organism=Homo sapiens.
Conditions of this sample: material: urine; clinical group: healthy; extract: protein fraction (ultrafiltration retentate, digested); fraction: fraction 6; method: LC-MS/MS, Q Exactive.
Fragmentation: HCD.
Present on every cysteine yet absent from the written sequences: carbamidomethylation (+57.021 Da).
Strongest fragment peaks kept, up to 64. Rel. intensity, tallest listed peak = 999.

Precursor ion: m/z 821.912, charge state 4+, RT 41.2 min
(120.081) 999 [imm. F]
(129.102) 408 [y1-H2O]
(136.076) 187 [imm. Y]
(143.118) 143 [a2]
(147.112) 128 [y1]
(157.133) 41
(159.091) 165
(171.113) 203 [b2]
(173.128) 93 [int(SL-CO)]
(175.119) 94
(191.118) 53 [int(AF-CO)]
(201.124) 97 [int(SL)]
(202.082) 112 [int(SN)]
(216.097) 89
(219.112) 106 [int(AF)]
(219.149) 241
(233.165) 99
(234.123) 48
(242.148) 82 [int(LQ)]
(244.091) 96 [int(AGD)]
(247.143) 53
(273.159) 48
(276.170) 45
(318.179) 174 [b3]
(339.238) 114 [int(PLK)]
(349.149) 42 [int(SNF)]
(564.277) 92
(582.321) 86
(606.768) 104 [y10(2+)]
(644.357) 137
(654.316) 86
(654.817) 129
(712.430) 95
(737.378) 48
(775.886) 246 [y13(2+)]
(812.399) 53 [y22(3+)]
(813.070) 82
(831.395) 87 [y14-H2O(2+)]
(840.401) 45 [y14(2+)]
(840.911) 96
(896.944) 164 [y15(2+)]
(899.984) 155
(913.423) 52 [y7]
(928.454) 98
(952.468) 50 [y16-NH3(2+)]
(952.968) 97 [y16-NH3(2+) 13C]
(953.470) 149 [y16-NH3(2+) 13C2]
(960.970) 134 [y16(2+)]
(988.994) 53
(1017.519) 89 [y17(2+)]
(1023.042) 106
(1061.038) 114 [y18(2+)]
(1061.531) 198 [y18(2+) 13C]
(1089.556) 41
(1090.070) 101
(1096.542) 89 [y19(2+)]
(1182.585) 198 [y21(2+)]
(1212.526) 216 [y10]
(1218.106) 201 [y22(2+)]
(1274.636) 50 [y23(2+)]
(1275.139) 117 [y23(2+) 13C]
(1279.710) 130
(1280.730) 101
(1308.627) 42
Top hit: VAFASNFLAGDASLQIEPLKPSDEGRYTCK, 0.99
Protein's organism: Homo sapiens
Order not shown by the fragments: V1-A2, A4-F7, G10-D11, P18-K20, P21-D23, E24-C29